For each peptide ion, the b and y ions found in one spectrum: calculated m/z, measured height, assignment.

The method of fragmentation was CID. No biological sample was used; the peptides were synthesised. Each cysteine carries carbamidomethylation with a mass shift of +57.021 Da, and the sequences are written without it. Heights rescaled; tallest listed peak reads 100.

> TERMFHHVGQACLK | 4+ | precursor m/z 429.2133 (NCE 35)
802.366   7 <b6>
784.366   1 <b13++>
775.413   3 <y7>
727.824   2 <b12++>
676.345   11 <y6>
665.308   2 <b5>
647.809   8 <b11++>
619.323   11 <y5>
612.291   26 <b10++>
598.803   7 <y10++>
548.261   37 <b9++>
538.266   24 <y13+++>
525.269   13 <y9++>
523.247   3 <b13+++>
519.751   13 <b8++>
518.239   4 <b4>
495.252   21 <y12+++>
491.265   49 <y4>
485.552   8 <b12+++>
470.216   57 <b7++>
456.740   19 <y8++>
443.218   3 <y11+++>
420.228   100 <y3>
408.529   43 <b10+++>
401.687   7 <b6++>
399.538   50 <y10+++>
388.210   10 <y7++>
387.199   6 <b3>
365.843   21 <b9+++>
346.836   3 <b8+++>
338.676   3 <y6++>
333.157   2 <b5++>
313.813   2 <b7+++>
310.165   5 <y5++>
304.829   2 <y8+++>
260.197   5 <y2>
259.623   2 <b4++>
246.136   6 <y4++>
231.098   3 <b2>
210.617   1 <y3++>
194.103   2 <b3++>
147.113   3 <y1>
130.602   2 <y2++>

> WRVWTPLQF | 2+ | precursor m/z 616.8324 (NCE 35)
1067.578   9 <b8>
939.520   25 <b7>
890.477   3 <y7>
791.409   2 <y6>
729.383   69 <b5>
628.335   20 <b4>
605.329   21 <y5>
534.293   100 <b8++>
504.282   72 <y4>
470.264   13 <b7++>
442.256   3 <b3>
413.722   4 <b6++>
407.229   2 <y3>
343.188   3 <b2>
294.145   11 <y2>

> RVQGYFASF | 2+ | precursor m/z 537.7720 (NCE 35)
909.458   100 <b8>
822.426   97 <b7>
819.367   3 <y7>
751.389   33 <b6>
691.309   7 <y6>
634.287   3 <y5>
604.320   62 <b5>
471.224   42 <y4>
455.233   81 <b8++>
441.257   17 <b4>
411.716   74 <b7++>
384.235   10 <b3>
376.198   3 <b6++>
324.155   13 <y3>
302.664   2 <b5++>
256.177   3 <b2>
253.118   59 <y2>
166.086   36 <y1>

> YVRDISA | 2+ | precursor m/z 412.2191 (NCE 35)
734.383   52 <b6>
660.367   7 <y6>
647.351   100 <b5>
561.299   88 <y5>
534.267   9 <b4>
419.240   6 <b3>
367.695   75 <b6++>
330.687   12 <y6++>
324.179   7 <b5++>
290.171   4 <y3>
267.637   3 <b4++>
263.139   28 <b2>
177.087   49 <y2>

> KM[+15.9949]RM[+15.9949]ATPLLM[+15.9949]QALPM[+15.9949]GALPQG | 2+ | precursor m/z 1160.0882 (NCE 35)
1568.818   4 <y15>
1533.795   9 <b13>
1471.765   3 <y14>
1420.711   2 <b12>
1358.681   1 <y13>
1122.572   2 <b20++>
1098.561   2 <y11>
1096.041   100 <y20++>
1074.580   3 <b9>
1058.543   3 <b19++>
1010.017   26 <b18++>
961.496   2 <b8>
953.474   1 <b17++>
899.466   3 <y9>
889.445   2 <b15++>
786.381   17 <y8>
751.359   1 <b6>

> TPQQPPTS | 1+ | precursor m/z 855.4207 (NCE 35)
754.373   2 <y7>
750.378   7 <b7>
657.320   8 <y6>
552.278   4 <b5>
529.262   5 <y5>
455.225   32 <b4>
401.203   100 <y4>
327.166   2 <b3>
304.150   8 <y3>

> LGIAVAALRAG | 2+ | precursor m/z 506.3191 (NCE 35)
898.547   1 <y10>
865.562   20 <b9>
841.525   2 <y9>
728.441   20 <y8>
709.461   14 <b8>
657.404   28 <y7>
596.377   15 <b7>
558.336   65 <y6>
525.340   15 <b6>
487.299   34 <y5>
468.803   35 <b10++>
454.302   36 <b5>
449.777   1 <y10++>
433.285   100 <b9++>
421.266   5 <y9++>
416.262   20 <y4>
355.234   13 <b4>
303.178   17 <y3>
284.197   7 <b3>
171.113   1 <b2>
147.076   1 <y2>

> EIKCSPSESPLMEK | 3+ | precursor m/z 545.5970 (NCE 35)
920.439   10 <y8>
833.407   23 <y7>
802.376   2 <b7>
744.839   3 <b13++>
704.365   44 <y6>
696.828   23 <y12++>
680.318   2 <b12++>
632.781   2 <y11++>
618.292   15 <b5>
617.333   49 <y5>
614.798   1 <b11++>
558.255   1 <b10++>
520.280   4 <y4>
509.729   15 <b9++>
509.250   20 <y9++>
466.213   6 <b8++>
460.723   100 <y8++>
417.207   11 <y7++>
407.196   5 <y3>
401.692   3 <b7++>
371.229   1 <b3>
352.686   14 <y6++>
309.649   14 <b5++>
276.155   4 <y2>
266.133   2 <b4++>
243.134   1 <b2>